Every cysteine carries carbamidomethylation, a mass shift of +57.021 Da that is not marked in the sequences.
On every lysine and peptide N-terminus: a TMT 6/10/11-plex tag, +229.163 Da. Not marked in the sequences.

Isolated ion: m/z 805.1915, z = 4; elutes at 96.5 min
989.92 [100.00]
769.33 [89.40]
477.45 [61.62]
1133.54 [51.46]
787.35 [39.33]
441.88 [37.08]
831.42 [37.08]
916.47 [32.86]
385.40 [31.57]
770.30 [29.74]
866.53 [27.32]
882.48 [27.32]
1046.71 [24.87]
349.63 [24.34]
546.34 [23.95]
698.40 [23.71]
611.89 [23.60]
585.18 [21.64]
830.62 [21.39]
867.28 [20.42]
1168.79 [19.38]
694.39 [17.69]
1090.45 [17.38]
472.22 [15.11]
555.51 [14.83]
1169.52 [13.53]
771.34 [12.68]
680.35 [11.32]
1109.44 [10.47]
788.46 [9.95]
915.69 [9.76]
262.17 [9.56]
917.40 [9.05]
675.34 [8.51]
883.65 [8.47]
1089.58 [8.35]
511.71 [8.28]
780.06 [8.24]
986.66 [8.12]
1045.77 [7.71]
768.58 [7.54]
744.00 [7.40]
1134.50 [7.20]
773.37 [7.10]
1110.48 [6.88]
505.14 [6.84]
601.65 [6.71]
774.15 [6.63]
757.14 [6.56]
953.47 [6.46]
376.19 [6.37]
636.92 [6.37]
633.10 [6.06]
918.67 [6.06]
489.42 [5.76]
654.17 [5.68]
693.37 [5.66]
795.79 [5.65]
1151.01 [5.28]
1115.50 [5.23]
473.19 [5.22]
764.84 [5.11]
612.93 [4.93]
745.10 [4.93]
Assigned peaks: 262.17 = y2, 376.19 = y3, 505.14 = y4, 633.10 = y5, 917.40 = y7, 636.92 = y10^2, 693.37 = y11^2, 866.53 = y14^2, 989.92 = y16^2, 1089.58 = y18^2, 1133.54 = y19^2, 1168.79 = y20^2, 472.22 = b2, 585.18 = b3, 698.40 = b4, 349.63 = b4^2, 769.33 = b5, 385.40 = b5^2, 882.48 = b6, 441.88 = b6^2, 953.47 = b7, 477.45 = b7^2, 694.39 = b11^2, 1151.01 = b19^2, 680.35 = b4-18, 916.47 = y15^2 or y24^3, 473.19 = b2 13C, 770.30 = b5 13C, 883.65 = b6 13C
Possible peptides: {"NQLLAIASSLFVAFQLRAQHFQENSR": "99%"}
Monoisotopic mass: 3216.7359 Da
Precursor mass error: +0.3 ppm
Matched intensity: 63%
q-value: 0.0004
Protein match: Propionyl-CoA carboxylase alpha chain, mitochondrial (PCCA, P05165)
Protein positions: 523-548
Taxon: Homo sapiens
Precursor neutral mass: 3216.737 Da

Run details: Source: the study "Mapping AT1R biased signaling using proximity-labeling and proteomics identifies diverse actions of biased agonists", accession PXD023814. The biological source of the sample is Homo sapiens. Protease for the digest: trypsin. Which fragmentation method? CID. MS2 resolution: low (0.5 m/z tolerance).